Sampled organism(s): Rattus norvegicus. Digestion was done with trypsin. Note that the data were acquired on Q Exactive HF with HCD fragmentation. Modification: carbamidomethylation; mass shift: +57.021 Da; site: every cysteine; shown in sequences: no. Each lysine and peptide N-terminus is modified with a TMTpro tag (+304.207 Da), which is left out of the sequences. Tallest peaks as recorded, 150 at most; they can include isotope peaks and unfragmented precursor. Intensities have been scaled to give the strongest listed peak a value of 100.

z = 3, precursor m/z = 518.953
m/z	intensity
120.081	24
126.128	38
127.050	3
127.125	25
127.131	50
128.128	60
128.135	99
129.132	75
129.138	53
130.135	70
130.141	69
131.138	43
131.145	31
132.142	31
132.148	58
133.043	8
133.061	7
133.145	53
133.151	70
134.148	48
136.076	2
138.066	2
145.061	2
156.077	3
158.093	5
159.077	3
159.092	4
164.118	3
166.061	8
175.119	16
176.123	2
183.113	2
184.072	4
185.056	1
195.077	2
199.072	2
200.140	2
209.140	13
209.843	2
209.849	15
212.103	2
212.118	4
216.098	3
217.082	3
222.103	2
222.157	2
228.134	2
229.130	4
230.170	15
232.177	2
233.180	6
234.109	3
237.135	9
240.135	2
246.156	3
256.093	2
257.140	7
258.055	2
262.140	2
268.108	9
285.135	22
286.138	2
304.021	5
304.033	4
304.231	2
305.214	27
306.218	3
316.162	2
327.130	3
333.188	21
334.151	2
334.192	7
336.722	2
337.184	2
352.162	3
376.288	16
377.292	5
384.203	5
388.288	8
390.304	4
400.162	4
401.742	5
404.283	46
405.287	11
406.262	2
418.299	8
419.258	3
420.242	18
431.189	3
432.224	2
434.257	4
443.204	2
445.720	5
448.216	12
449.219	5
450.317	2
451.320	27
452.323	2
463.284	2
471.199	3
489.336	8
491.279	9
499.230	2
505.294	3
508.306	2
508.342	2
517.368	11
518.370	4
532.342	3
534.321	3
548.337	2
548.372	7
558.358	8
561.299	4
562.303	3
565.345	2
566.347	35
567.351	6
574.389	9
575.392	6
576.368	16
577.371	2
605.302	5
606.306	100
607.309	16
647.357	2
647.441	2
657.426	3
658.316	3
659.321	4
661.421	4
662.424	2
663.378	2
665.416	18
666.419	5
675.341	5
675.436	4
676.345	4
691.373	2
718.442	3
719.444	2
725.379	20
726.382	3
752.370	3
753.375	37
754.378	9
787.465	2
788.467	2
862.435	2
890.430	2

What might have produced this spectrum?
DADFHVDK
Match probability: 99%

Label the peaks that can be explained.
120.081 imm(F), 126.128 reporter ion, 127.125 reporter ion, 127.131 reporter ion, 128.128 reporter ion, 128.135 reporter ion, 129.132 reporter ion, 129.138 reporter ion, 130.135 reporter ion, 130.141 reporter ion, 131.138 reporter ion, 131.145 reporter ion, 132.142 reporter ion, 132.148 reporter ion, 133.145 reporter ion, 133.151 reporter ion, 134.148 reporter ion, 305.214 intact tag, 306.218 intact tag iso1, 352.162 HVD internal, 384.203 FHV internal, 400.162 DFH internal, 401.742 y4++, 420.242 b1, 445.720 b5++, 451.320 y1, 452.323 y1 iso1, 463.284 a2, 471.199 ADFH internal, 491.279 b2, 499.230 DFHV internal, 548.337 y2-H2O, 566.347 y2, 567.351 y2 iso1, 606.306 b3, 607.309 b3 iso1, 665.416 y3, 666.419 y3 iso1, 725.379 a4, 726.382 a4 iso1, 753.375 b4, 754.378 b4 iso1, 862.435 a5, 890.430 b5
Another precursor seems to contribute: VIGSGCNLDSAR [z=3] - 175.119 y1, 246.156 y2, 333.188 y3, 448.216 y4, 517.368 b2, 561.299 y5, 574.389 b3, 661.421 b4, 675.341 y6, 718.442 b5